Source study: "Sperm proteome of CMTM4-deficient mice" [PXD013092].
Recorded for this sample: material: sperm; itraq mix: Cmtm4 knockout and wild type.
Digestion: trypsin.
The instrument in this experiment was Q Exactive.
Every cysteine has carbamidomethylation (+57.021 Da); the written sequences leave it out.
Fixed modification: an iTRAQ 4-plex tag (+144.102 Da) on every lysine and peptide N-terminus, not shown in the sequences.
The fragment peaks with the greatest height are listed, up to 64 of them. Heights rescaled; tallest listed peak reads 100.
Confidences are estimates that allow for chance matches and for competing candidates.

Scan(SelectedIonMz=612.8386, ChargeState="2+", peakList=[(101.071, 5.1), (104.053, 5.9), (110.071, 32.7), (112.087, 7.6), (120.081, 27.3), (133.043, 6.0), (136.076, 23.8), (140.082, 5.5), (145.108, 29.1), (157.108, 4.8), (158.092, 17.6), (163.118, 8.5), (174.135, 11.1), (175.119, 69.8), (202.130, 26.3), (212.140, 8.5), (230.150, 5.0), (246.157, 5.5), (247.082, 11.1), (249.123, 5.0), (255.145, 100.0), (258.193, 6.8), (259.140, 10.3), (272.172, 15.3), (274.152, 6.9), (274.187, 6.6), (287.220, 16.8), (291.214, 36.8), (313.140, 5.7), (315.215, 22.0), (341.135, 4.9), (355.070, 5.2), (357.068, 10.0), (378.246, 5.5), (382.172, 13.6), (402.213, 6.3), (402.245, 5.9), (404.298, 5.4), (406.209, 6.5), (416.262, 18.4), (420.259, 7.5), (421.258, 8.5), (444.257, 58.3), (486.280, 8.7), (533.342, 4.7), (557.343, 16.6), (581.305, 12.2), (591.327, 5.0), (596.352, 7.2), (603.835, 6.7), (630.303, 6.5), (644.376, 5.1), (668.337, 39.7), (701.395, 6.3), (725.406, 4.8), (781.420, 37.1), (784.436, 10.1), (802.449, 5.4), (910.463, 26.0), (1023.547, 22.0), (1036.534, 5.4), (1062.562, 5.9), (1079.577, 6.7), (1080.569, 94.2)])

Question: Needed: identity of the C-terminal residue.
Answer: Arginine (R).

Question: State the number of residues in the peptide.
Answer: It has 10 residues.

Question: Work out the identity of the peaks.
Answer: y1 175.119, y5 581.305, y6 668.337, y7 781.420, y8 910.463, y9 1023.547, b1 202.130, b2 315.215, b3 444.257, b4 557.343, b5 644.376, b6 701.395, b7 802.449, y1-H2O 157.108, y1-NH3 158.092, y2-NH3 259.140, y3-NH3 406.209, b7-H2O 784.436, a1 174.135, a2 287.220, a3 416.262, p-H2O 2+ 603.835, internal TF 249.123, imm(R-NH3) 112.087, imm(F) 120.081, cleaved tag 145.108

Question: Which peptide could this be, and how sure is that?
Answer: GLEISGTFTR
Match probability: 99%

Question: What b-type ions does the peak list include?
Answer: b1, b2, b3, b4, b5, b6 and b7.

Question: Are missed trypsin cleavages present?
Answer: No.